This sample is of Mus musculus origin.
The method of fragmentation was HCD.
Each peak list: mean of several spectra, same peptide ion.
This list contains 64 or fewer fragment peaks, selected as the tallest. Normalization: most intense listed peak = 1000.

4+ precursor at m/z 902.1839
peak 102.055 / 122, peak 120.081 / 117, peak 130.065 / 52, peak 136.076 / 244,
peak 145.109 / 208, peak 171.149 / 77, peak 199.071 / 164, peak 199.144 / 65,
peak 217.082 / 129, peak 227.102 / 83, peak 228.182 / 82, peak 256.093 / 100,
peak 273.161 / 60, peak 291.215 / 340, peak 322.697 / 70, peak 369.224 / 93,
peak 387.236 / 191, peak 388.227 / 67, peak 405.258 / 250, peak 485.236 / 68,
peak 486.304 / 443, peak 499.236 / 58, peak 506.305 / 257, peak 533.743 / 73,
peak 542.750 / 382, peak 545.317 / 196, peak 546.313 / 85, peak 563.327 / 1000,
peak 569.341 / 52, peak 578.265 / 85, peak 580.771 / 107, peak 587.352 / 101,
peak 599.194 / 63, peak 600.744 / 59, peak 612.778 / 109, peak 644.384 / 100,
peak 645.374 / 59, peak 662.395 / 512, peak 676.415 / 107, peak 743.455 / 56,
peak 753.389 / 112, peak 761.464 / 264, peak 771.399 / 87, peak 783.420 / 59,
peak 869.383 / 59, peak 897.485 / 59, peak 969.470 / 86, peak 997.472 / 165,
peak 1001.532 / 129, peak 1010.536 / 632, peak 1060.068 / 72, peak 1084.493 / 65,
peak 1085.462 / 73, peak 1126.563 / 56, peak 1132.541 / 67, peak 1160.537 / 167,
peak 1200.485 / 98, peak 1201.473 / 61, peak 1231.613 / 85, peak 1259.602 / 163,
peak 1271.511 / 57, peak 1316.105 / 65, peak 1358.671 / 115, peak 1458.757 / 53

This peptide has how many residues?
Length: 29 residues.

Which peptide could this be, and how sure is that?
[iTRAQ4plex]-LEVTS[Phospho]DSEDASEVPEWLREGEYVVVGTNK[iTRAQ4plex] (prob. 0.85); [iTRAQ4plex]-LEVTSDS[Phospho]EDASEVPEWLREGEYVVVGTNK[iTRAQ4plex] (prob. 0.05)

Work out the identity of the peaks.
y4 (563.327) | y16++ (1010.536) | y5 (662.395) | b3 (486.304) | y1 (291.215) | y6 (761.464) | y3 (506.305) | y2 (405.258) | imm(Y) (136.076) | tag ion (145.109) | y4-H2O (545.317) | b2 (387.236) | internal-SE-H2O (199.071) | y16-H2O++ (1001.532) | internal-SE (217.082) | imm(E) (102.055) | b4 (587.352) | y5-H2O (644.384) | b9 (1200.485) | b2-H2O (369.224) | b6-H3PO4 (771.399) | y4-H2O iso1 (546.313) | internal-PE (227.102) | internal-VV-CO (171.149) | b8 (1085.462) | y17++ (1060.068) | y5-H2O++ (322.697) | y2-NH3 (388.227) | internal-VV (199.144) | b9 iso1 (1201.473) | y4-H2O++ (273.161) | b6 (869.383) | y5-NH3 (645.374) | y14++ (897.485) | b10 (1271.511) | y6-H2O (743.455) | b4-H2O (569.341)

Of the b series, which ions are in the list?
b2, b3, b4, b6, b8, b9 and b10.

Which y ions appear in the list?
y1, y2, y3, y4, y5, y6, y14, y16 and y17.

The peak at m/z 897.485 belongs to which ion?
The annotation at m/z 897.485 is y14++, which stands for the last 14 residues (WLREGEYVVVGTNK), charge 2+.